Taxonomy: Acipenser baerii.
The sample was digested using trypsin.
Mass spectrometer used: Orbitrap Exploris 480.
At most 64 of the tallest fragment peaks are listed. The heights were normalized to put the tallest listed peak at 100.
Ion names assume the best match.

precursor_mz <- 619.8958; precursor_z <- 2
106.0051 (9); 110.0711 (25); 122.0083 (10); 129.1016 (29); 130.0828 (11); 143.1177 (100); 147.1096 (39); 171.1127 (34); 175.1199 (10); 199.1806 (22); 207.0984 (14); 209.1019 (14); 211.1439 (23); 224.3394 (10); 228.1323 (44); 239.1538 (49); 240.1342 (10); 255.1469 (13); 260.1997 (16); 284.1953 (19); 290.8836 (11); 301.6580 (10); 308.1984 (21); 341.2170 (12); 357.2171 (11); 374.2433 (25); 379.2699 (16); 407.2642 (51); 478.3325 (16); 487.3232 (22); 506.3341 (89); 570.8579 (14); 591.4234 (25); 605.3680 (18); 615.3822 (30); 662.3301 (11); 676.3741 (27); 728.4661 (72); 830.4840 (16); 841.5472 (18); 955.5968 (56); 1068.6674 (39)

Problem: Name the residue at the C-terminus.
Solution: It is lysine (K).

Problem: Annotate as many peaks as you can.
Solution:
- y1-H2O, 129.1016
- a2, 143.1177
- b2, 171.1127
- internal LN, 228.1323
- y2, 260.1997
- b3, 284.1953
- y5 2+, 308.1984
- internal ILN, 341.2170
- y3-NH3, 357.2171
- y3, 374.2433
- y4, 487.3232
- y5, 615.3822
- y6, 728.4661
- y7, 841.5472
- y8, 955.5968
- y9, 1068.6674

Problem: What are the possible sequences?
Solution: GILNLLQLNIK (0.99)

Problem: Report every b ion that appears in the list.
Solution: b2 and b3.

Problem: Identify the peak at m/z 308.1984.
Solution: It is y5 2+ at m/z 308.1984: the last 5 residues (QLNIK), charge 2+.